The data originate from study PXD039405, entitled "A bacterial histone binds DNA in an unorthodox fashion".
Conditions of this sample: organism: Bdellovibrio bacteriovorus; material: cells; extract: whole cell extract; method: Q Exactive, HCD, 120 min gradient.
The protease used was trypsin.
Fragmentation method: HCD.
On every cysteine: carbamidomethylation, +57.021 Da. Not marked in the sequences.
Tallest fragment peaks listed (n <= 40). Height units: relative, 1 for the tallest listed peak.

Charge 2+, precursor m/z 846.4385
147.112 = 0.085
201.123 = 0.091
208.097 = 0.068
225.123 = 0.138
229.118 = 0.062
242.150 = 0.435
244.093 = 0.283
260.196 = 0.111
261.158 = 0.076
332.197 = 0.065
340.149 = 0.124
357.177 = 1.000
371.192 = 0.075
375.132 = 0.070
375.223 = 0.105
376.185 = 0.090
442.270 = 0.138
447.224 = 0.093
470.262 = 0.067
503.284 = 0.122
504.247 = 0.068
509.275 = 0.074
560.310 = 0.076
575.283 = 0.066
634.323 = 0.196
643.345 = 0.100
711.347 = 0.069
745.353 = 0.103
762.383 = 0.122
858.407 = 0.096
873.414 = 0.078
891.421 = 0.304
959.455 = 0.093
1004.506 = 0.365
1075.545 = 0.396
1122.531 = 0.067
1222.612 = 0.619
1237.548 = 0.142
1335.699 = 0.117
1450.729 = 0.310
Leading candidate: LQDIFALEQMQDLK 0.99
PTMs: none
Molecular formula: C75H122N18O24S
Calculated mass: 1690.8600 Da
Mass error: +1.4 ppm
Intensity explained: 85%
Bond coverage: 12 of 13
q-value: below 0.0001
Protein match: JmjC domain-containing protein (B9G79_01190, A0A1Z3N474)
Residues: 37-50
Protein's organism: Bdellovibrio bacteriovorus
Order not fixed by the main ion series: L1-Q2
Fragment assignments:
mz,ion
147.112,y1
201.123,internal-DI-28
225.123,b2-17
229.118,internal-DI
242.150,b2
244.093,internal-QD
260.196,y2
261.158,internal-IF
332.197,internal-IFA
340.149,b3-17
357.177,b3
371.192,internal-LEQ
375.132,internal-MQD
375.223,y3
376.185,internal-DIF
447.224,internal-DIFA
470.262,b4
503.284,y4
504.247,internal-QDIF
634.323,y5
745.353,y6-17
762.383,y6
873.414,y7-18
891.421,y7
1004.506,y8
1075.545,y9
1222.612,y10
1335.699,y11
1450.729,y12